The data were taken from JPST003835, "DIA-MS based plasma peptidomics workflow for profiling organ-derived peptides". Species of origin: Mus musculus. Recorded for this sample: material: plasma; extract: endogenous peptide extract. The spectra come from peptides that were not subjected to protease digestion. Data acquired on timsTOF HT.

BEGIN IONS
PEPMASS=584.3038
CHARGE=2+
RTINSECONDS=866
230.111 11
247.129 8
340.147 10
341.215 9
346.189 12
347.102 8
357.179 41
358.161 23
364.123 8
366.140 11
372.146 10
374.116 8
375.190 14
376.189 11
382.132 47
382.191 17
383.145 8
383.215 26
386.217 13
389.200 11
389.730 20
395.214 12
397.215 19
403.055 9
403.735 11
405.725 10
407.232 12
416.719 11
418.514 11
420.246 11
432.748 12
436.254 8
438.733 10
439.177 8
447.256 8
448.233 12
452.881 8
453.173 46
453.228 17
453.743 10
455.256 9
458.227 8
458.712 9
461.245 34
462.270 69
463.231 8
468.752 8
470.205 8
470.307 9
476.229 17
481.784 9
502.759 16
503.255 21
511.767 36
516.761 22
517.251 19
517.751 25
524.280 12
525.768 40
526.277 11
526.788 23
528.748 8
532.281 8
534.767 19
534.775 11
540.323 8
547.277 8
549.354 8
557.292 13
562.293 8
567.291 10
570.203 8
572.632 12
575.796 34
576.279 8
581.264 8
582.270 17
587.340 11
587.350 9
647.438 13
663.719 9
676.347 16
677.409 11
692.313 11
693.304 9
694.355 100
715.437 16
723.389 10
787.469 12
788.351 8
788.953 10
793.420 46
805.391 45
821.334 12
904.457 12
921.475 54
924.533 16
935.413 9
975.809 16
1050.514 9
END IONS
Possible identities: {"DEHAKLVQEV": "near certain"}
Mods: none
Error: -0.1 ppm
Share of listed intensity explained: 44%
Bonds covered: 9 of 9
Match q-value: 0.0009
Observed mass: 1166.593 Da
Order not shown by the fragments: none
Marked peaks:
m/z 247.129: y2
m/z 357.179: y3-H2O
m/z 358.161: y3-NH3
m/z 364.123: b3-H2O
m/z 375.190: y3
m/z 382.132: b3
m/z 397.215: b7 2+
m/z 453.173: b4
m/z 461.245: b8 2+
m/z 462.270: y8 2+
m/z 516.761: b9-H2O 2+
m/z 517.251: b9-NH3 2+
m/z 525.768: b9 2+
m/z 526.788: y9 2+
m/z 575.796: precursor-NH3 2+
m/z 581.264: b5
m/z 587.340: y5
m/z 676.347: b6-H2O
m/z 694.355: b6
m/z 715.437: y6
m/z 793.420: b7
m/z 904.457: b8-NH3
m/z 921.475: b8
m/z 1050.514: b9